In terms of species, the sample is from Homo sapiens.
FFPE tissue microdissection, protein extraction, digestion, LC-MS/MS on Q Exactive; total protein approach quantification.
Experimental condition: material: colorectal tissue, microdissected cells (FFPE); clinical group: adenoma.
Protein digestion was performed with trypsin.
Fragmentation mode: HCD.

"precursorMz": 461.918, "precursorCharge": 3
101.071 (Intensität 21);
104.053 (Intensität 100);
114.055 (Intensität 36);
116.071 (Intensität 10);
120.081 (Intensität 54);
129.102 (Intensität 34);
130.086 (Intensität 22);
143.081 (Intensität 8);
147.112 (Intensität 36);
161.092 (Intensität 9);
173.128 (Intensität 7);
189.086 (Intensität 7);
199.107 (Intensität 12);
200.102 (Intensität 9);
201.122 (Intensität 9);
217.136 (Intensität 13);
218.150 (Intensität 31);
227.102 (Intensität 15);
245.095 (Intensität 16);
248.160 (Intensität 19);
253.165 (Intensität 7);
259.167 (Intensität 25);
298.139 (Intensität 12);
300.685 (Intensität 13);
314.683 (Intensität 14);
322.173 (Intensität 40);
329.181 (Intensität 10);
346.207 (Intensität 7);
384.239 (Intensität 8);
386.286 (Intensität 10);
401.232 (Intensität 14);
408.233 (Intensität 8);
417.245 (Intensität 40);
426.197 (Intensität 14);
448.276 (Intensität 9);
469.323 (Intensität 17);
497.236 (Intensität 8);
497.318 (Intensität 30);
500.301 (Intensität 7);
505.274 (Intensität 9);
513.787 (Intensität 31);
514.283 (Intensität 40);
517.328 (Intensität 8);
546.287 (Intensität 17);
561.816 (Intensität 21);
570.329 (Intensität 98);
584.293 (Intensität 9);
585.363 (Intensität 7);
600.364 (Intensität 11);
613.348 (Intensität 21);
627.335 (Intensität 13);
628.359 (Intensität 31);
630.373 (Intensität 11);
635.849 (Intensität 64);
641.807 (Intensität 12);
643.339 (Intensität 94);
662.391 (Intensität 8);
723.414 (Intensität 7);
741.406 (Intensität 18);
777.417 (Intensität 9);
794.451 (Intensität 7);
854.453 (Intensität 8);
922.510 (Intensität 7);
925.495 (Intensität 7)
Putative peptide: [+42.0106]-AMLRVQPEAQAK, 0.99
Formula: C59H102N18O18S | Cleavages seen: 11 of 11 | From protein: Proteasome activator complex subunit 1 (PSME1, Q06323) | Protein positions: 2-13 | Order not fixed by the main ion series: none
Explained peaks: 101.071 Q immonium, 104.053 M immonium, 114.055 b1, 129.102 y1-H2O, 130.086 y1-NH3, 147.112 y1, 199.107 int. PE-CO, 200.102 int. AQ, 201.122 y2-NH3, 218.150 y2, 227.102 int. PE, 245.095 b2, 298.139 int. PEA, 322.173 y6^2, 329.181 y3-NH3, 346.207 y3, 401.232 int. MLR, 417.245 y4, 426.197 int. QPEA, 497.236 int. PEAQA, 497.318 int. LRVQ, 500.301 int. MLRV, 505.274 y9-NH3^2, 513.787 y9^2, 514.283 b4, 546.287 y5, 561.816 y10-NH3^2, 570.329 y10^2, 613.348 b5, 627.335 y11-NH3^2, 635.849 y11^2, 643.339 y6, 741.406 b6